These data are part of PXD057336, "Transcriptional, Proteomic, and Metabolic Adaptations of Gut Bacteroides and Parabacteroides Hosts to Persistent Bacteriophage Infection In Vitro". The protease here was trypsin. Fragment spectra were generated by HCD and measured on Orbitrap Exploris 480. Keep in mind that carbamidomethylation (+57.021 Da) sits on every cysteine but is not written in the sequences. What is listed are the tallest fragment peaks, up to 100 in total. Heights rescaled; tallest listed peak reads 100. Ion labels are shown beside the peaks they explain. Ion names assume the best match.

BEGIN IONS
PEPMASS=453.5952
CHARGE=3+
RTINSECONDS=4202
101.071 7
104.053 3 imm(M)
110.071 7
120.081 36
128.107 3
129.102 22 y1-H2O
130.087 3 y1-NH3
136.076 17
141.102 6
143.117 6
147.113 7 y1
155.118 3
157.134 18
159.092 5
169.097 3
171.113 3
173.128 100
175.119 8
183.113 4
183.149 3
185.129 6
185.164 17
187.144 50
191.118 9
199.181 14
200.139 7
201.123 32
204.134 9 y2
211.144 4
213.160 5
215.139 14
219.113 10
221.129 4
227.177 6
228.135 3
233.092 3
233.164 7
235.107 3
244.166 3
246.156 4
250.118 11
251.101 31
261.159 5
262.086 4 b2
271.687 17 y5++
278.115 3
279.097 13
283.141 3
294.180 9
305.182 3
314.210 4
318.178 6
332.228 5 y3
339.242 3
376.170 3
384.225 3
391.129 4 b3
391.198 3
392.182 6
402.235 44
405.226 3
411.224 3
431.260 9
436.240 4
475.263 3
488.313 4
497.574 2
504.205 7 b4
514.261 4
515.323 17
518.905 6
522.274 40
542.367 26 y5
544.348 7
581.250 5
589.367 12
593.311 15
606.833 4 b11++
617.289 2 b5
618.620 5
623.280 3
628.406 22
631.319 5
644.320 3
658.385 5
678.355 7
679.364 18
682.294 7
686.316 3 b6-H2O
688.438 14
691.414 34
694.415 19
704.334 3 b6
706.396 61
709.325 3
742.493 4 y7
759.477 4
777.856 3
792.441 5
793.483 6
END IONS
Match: NM[+15.9949]EIISIPLKGK
Chance of being right: 0.90
Modified residues: oxidation on M2; Monoisotopic mass: 1357.7639 Da; Mass error: -0.1 ppm; Matched intensity: 12%; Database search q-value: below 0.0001
Likely interfering peptide: TVLAPMFK/2 at m/z 453.76, with b2 at 201.123, y2 at 294.180, b3 at 314.210, y4 at 522.274, y5 at 593.311, y6 at 706.396